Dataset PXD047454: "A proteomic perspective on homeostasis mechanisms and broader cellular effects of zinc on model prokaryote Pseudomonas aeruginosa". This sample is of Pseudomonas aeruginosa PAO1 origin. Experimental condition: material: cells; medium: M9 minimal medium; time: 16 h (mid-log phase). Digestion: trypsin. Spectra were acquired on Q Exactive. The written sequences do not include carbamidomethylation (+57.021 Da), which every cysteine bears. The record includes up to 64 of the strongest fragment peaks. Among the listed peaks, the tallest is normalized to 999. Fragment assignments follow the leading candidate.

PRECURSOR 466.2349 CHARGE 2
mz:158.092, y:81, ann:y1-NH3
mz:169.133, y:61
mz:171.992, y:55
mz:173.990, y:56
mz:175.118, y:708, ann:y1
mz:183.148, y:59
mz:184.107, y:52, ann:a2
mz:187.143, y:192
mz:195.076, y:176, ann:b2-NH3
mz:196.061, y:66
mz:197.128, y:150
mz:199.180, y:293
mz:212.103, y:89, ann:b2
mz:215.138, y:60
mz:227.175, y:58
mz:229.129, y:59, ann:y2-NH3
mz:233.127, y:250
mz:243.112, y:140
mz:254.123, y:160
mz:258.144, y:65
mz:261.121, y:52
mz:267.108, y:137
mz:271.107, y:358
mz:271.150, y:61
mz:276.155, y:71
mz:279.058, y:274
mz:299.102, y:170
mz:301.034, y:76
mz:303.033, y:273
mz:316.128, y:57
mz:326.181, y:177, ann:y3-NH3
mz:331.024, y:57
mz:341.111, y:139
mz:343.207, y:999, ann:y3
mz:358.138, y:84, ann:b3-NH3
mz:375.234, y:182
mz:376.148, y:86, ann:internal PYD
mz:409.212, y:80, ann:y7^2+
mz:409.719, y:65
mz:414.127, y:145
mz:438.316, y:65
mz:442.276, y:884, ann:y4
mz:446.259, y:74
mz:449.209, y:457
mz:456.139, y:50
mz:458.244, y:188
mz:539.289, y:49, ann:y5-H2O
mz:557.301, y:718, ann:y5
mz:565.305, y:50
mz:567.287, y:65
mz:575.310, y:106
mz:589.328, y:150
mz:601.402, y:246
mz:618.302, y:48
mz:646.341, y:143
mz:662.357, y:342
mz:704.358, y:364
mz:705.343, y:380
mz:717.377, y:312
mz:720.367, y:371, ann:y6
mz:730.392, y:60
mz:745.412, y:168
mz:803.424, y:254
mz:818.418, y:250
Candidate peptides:
  NPYDVPAR | 0.99
Calculated monoisotopic mass: 930.4559 Da
Mass error: -0.7 ppm
Share of listed intensity explained: 38%
Bond coverage: 6 of 7
Probably mixed in: LTAAEGLEK, charge 2, m/z 466.26; its peaks: b2 215.138, y2 276.155, y4 446.259, y6 646.341, y7 717.377, y8 818.418